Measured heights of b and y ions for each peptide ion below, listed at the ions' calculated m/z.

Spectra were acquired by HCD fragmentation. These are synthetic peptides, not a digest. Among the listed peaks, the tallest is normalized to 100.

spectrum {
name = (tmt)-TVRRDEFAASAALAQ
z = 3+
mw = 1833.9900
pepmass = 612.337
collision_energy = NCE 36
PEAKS
mass=147.076, height=44.0 "y1"
mass=218.114, height=27.0 "y2"
mass=429.261, height=4.0 "b5²⁺"
mass=473.272, height=2.0 "y5"
mass=493.783, height=3.0 "b6²⁺"
mass=567.317, height=1.0 "b7²⁺"
mass=602.835, height=2.0 "b8²⁺"
mass=638.354, height=3.0 "b9²⁺"
mass=681.870, height=12.0 "b10²⁺"
mass=702.378, height=2.0 "y8"
mass=717.389, height=45.0 "b11²⁺"
mass=752.897, height=100.0 "y14²⁺"
mass=809.449, height=35.0 "b13²⁺"
mass=844.968, height=12.0 "b14²⁺"
}

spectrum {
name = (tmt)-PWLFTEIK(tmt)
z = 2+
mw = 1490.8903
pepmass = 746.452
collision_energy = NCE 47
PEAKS
mass=327.223, height=9.0 "b1"
mass=376.276, height=71.0 "y1"
mass=489.360, height=40.0 "y2"
mass=513.302, height=100.0 "b2"
mass=618.402, height=14.0 "y3"
mass=626.386, height=52.0 "b3"
mass=719.450, height=18.0 "y4"
mass=773.455, height=23.0 "b4"
mass=866.518, height=17.0 "y5"
mass=874.502, height=10.0 "b5"
mass=979.603, height=7.0 "y6"
mass=1003.545, height=10.0 "b6"
mass=1116.629, height=2.0 "b7"
mass=1165.682, height=2.0 "y7"
}

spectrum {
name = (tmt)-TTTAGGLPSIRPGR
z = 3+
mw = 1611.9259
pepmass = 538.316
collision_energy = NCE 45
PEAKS
mass=175.119, height=56.0 "y1"
mass=232.140, height=2.0 "y2"
mass=243.151, height=2.0 "y4²⁺"
mass=299.693, height=4.0 "y5²⁺"
mass=329.193, height=61.0 "y3"
mass=331.218, height=23.0 "b1"
mass=343.209, height=3.0 "y6²⁺"
mass=391.735, height=32.0 "y7²⁺"
mass=432.266, height=18.0 "b2"
mass=476.788, height=2.0 "y9²⁺"
mass=485.294, height=3.0 "y4"
mass=533.313, height=46.0 "b3"
mass=540.817, height=5.0 "y11²⁺"
mass=591.341, height=7.0 "y12²⁺"
mass=604.350, height=22.0 "b4"
mass=641.865, height=6.0 "y13²⁺"
mass=661.372, height=49.0 "b5"
mass=685.410, height=3.0 "y6"
mass=691.404, height=7.0 "b12²⁺"
mass=718.393, height=100.0 "b6"
mass=782.463, height=21.0 "y7"
mass=831.477, height=12.0 "b7"
mass=1009.590, height=7.0 "y10"
mass=1080.627, height=4.0 "y11"
}

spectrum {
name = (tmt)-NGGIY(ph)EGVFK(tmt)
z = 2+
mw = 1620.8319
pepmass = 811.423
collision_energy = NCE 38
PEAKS
mass=344.213, height=81.0 "b1"
mass=376.276, height=100.0 "y1"
mass=401.235, height=39.0 "b2"
mass=458.256, height=53.0 "b3"
mass=523.344, height=82.0 "y2"
mass=571.340, height=44.0 "b4"
mass=622.413, height=12.0 "y3"
mass=679.434, height=55.0 "y4"
mass=808.477, height=21.0 "y5"
mass=814.370, height=14.0 "b5"
mass=943.412, height=20.0 "b6"
mass=1000.434, height=16.0 "b7"
mass=1051.506, height=16.0 "y6"
mass=1099.502, height=17.0 "b8"
mass=1164.590, height=3.0 "y7"
mass=1221.612, height=4.0 "y8"
mass=1246.571, height=9.0 "b9"
mass=1278.633, height=13.0 "y9"
}

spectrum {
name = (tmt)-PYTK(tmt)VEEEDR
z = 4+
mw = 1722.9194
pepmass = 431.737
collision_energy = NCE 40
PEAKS
mass=175.119, height=100.0 "y1"
mass=290.146, height=45.0 "y2"
mass=419.188, height=23.0 "y3"
mass=474.800, height=17.0 "b4²⁺"
mass=490.286, height=43.0 "b2"
mass=548.231, height=35.0 "y4"
mass=567.304, height=12.0 "y7²⁺"
mass=617.827, height=19.0 "y8²⁺"
mass=677.274, height=38.0 "y5"
mass=699.359, height=1.0 "y9²⁺"
mass=776.342, height=28.0 "y6"
}

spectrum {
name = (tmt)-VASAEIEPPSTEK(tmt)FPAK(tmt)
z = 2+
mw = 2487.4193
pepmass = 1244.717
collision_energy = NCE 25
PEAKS
mass=329.239, height=5.0 "b1"
mass=376.276, height=5.0 "y1"
mass=400.276, height=4.0 "b2"
mass=487.308, height=4.0 "b3"
mass=544.366, height=16.0 "y3"
mass=558.345, height=5.0 "b4"
mass=687.387, height=11.0 "b5"
mass=691.434, height=5.0 "y4"
mass=780.464, height=20.0 "y10²⁺"
mass=800.472, height=20.0 "b6"
mass=844.985, height=3.0 "y11²⁺"
mass=899.504, height=2.0 "b13²⁺"
mass=901.527, height=6.0 "y12²⁺"
mass=929.514, height=100.0 "b7"
mass=966.048, height=3.0 "y13²⁺"
mass=973.038, height=8.0 "b14²⁺"
mass=1001.567, height=2.0 "y14²⁺"
mass=1026.567, height=6.0 "b8"
mass=1045.083, height=3.0 "y15²⁺"
mass=1048.692, height=7.0 "y5"
mass=1057.083, height=5.0 "b16²⁺"
mass=1080.601, height=6.0 "y16²⁺"
mass=1177.734, height=3.0 "y6"
mass=1210.652, height=2.0 "b10"
mass=1365.814, height=2.0 "y8"
mass=1440.742, height=4.0 "b12"
mass=1462.867, height=4.0 "y9"
mass=1559.920, height=55.0 "y10"
mass=1688.962, height=9.0 "y11"
mass=1802.046, height=3.0 "y12"
mass=1945.068, height=2.0 "b14"
}

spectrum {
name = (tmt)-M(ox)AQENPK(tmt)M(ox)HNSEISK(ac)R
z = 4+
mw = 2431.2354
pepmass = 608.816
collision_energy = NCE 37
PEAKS
mass=175.119, height=31.0 "y1"
mass=345.224, height=7.0 "y2"
mass=377.206, height=12.0 "b1"
mass=432.257, height=36.0 "y3"
mass=448.243, height=25.0 "b2"
mass=506.762, height=21.0 "y8²⁺"
mass=538.626, height=21.0 "y11³⁺"
mass=545.341, height=50.0 "y4"
mass=557.950, height=10.0 "b10³⁺"
mass=576.301, height=24.0 "b3"
mass=580.280, height=7.0 "y9²⁺"
mass=586.960, height=8.0 "b11³⁺"
mass=637.352, height=37.0 "b7²⁺"
mass=674.383, height=45.0 "y5"
mass=705.344, height=24.0 "b4"
mass=710.870, height=11.0 "b8²⁺"
mass=758.909, height=7.0 "y10²⁺"
mass=761.415, height=100.0 "y6"
mass=807.435, height=19.0 "y11²⁺"
mass=819.387, height=23.0 "b5"
mass=875.458, height=69.0 "y7"
mass=1012.517, height=21.0 "y8"
}

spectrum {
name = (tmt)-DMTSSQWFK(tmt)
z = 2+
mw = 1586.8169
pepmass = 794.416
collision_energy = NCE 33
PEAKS
mass=345.197, height=86.0 "b1"
mass=376.276, height=100.0 "y1"
mass=476.238, height=48.0 "b2"
mass=523.344, height=67.0 "y2"
mass=577.285, height=36.0 "b3"
mass=664.317, height=27.0 "b4"
mass=709.423, height=59.0 "y3"
mass=751.349, height=29.0 "b5"
mass=837.482, height=20.0 "y4"
mass=879.408, height=66.0 "b6"
mass=924.514, height=23.0 "y5"
mass=1011.546, height=29.0 "y6"
mass=1065.487, height=33.0 "b7"
mass=1112.594, height=25.0 "y7"
mass=1212.556, height=20.0 "b8"
mass=1243.634, height=24.0 "y8"
}

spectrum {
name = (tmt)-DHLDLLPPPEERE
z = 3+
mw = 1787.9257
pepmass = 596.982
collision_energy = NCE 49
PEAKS
mass=148.060, height=4.0 "y1"
mass=241.632, height=28.0 "b2²⁺"
mass=298.174, height=7.0 "b3²⁺"
mass=304.162, height=21.0 "y2"
mass=330.153, height=6.0 "y5²⁺"
mass=345.197, height=68.0 "b1"
mass=355.687, height=97.0 "b4²⁺"
mass=378.680, height=6.0 "y6²⁺"
mass=412.229, height=1.0 "b5²⁺"
mass=433.204, height=20.0 "y3"
mass=482.256, height=100.0 "b2"
mass=562.247, height=6.0 "y4"
mass=595.340, height=8.0 "b3"
mass=659.299, height=24.0 "y5"
mass=710.367, height=47.0 "b4"
mass=756.352, height=12.0 "y6"
mass=823.451, height=2.0 "b5"
mass=853.405, height=7.0 "y7"
}

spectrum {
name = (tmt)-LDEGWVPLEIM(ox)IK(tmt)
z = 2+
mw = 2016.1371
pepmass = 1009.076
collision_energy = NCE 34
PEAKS
mass=343.254, height=16.0 "b1"
mass=376.276, height=32.0 "y1"
mass=458.281, height=40.0 "b2"
mass=489.360, height=16.0 "y2"
mass=544.833, height=2.0 "y7²⁺"
mass=587.324, height=22.0 "b3"
mass=636.395, height=8.0 "y3"
mass=644.345, height=17.0 "b4"
mass=749.479, height=8.0 "y4"
mass=830.425, height=64.0 "b5"
mass=878.522, height=3.0 "y5"
mass=929.493, height=100.0 "b6"
mass=991.606, height=2.0 "y6"
mass=1026.546, height=2.0 "b7"
mass=1088.659, height=41.0 "y7"
mass=1139.630, height=7.0 "b8"
mass=1187.727, height=6.0 "y8"
mass=1268.672, height=11.0 "b9"
mass=1373.806, height=2.0 "y9"
mass=1381.756, height=8.0 "b10"
mass=1430.828, height=3.0 "y10"
mass=1559.870, height=3.0 "y11"
}

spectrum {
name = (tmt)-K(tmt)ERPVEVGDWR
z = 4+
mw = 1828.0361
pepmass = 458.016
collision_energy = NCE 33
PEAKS
mass=175.119, height=6.0 "y1"
mass=358.739, height=2.0 "b2²⁺"
mass=361.198, height=60.0 "y2"
mass=399.917, height=7.0 "b6³⁺"
mass=432.940, height=2.0 "b7³⁺"
mass=436.790, height=2.0 "b3²⁺"
mass=451.947, height=2.0 "b8³⁺"
mass=490.289, height=100.0 "b9³⁺"
mass=533.247, height=4.0 "y4"
mass=599.371, height=3.0 "b6²⁺"
mass=632.315, height=3.0 "y5"
mass=677.416, height=1.0 "b8²⁺"
mass=734.930, height=3.0 "b9²⁺"
mass=761.358, height=2.0 "y6"
}